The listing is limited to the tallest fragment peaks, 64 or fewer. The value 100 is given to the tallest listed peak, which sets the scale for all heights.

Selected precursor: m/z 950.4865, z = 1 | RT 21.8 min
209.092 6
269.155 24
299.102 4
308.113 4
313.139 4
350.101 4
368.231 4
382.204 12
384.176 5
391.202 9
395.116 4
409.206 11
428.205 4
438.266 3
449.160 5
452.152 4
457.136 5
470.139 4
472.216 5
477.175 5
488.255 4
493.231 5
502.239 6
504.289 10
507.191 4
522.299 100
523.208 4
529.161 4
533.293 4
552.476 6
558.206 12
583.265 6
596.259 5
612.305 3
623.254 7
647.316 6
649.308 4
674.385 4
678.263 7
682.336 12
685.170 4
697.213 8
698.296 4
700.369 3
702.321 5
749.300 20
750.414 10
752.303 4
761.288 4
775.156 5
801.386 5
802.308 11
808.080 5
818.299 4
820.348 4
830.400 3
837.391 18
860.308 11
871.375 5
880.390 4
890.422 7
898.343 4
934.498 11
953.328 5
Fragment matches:
mz,ion
269.155,y2
368.231,y3
522.299,y5
750.414,y7
583.265,b6
682.336,b7
801.386,b8-H2O
391.202,int(PGVH)
Suggested sequence: AEVEPGVHL (prob. 99%)
Formula: C42H67N11O14 | Precursor mass error: -8.1 ppm | Share of listed intensity explained: 34% | Cleavages seen: 4 of 8 | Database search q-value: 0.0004 | Measured neutral mass: 949.479 Da | Residues the ladder does not order: A1-E2, V3-E4, P5-G6, H8-L9

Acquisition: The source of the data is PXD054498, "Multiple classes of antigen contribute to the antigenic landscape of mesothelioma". This sample is of Homo sapiens origin. Sample conditions: material: pleural effusion cells; clinical group: epithelioid malignant pleural mesothelioma; extract: HLA class I peptides (W6/32 immunoprecipitation). The analysis was done without digesting the sample with a protease. Spectrometer: Bruker Daltonics timsTOF series.